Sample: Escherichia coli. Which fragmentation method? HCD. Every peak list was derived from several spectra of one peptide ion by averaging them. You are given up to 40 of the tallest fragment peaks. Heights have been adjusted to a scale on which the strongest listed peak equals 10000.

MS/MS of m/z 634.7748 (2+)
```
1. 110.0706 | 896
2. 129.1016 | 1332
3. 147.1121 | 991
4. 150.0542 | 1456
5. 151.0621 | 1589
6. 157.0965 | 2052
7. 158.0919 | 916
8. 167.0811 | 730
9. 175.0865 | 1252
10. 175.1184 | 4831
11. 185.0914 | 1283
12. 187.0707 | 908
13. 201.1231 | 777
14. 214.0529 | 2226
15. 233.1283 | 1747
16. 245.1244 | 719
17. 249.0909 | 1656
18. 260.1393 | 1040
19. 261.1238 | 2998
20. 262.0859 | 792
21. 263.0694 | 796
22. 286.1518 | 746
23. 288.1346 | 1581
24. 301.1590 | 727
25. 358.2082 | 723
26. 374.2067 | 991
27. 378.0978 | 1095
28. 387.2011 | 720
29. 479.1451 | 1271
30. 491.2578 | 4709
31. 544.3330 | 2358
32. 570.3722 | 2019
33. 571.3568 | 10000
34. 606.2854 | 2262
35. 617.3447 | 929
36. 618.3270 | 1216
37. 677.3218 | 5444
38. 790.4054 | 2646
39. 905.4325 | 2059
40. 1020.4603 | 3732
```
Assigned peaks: 175.1184 y1+ +R | 491.2578 y4+ +STQ | 606.2854 y5+ +D | 677.3218 y6+ +A | 790.4054 y7+ +I | 905.4325 y8+ +D | 1020.4603 y9+ +D | 249.0909 b2+ +TM[Oxidation] | 479.1451 b4+ +DD | 158.0919 y1-NH3+ | 286.1518 y2-NH3+ | 387.2011 y3-NH3+ | 185.0914 b2-CH4SO+ | 187.0707 int(AD) | 263.0694 int(M[Oxidation]D) | 378.0978 int(M[Oxidation]DD)
Suggested sequence: TM[Oxidation]DDIADSTQR (high, 99%)
Mods: oxidation on M2; Elemental formula: C48H81N15O23S; Stretches of unproven order: T1-M2, S8-Q10